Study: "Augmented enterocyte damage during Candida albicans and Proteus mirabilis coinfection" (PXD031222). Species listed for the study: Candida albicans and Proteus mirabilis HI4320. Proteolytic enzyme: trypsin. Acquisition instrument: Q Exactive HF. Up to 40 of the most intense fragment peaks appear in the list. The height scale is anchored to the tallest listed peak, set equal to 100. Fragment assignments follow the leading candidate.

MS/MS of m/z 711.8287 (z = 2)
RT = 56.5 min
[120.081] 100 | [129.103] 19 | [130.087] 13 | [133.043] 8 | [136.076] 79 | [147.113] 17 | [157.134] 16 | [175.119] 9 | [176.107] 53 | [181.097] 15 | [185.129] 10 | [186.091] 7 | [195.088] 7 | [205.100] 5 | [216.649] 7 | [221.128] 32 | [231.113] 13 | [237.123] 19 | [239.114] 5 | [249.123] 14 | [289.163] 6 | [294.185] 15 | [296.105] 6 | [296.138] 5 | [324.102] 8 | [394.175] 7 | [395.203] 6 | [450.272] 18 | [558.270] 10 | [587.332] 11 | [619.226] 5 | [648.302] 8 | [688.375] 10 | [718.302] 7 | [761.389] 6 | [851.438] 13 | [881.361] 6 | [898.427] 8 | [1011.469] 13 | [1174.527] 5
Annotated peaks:
147.113 → y1
294.185 → y2
450.272 → y4
587.332 → y5
688.375 → y6
851.438 → y7
1011.469 → y8
1174.527 → y9
249.123 → b2
129.103 → y1-H2O
130.087 → y1-NH3
231.113 → b2-H2O
394.175 → b3-H2O
221.128 → a2
195.088 → HG internal
239.114 → TH internal
296.105 → YC[Carbamidomethyl]-CO internal
324.102 → YC[Carbamidomethyl] internal
395.203 → THGV internal
120.081 → immonium F
133.043 → immonium C(cam)
136.076 → immonium Y
Top candidate: FTYC[Carbamidomethyl]YTHGVFK
Probability: 99%
Modified residues: carbamidomethylation on C4
Calculated monoisotopic mass: 1421.6438 Da
Precursor error: -0.7 ppm
Backbone bonds with an ion: 8 of 10
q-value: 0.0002
Taxon: Proteus mirabilis
Measured neutral mass: 1421.643 Da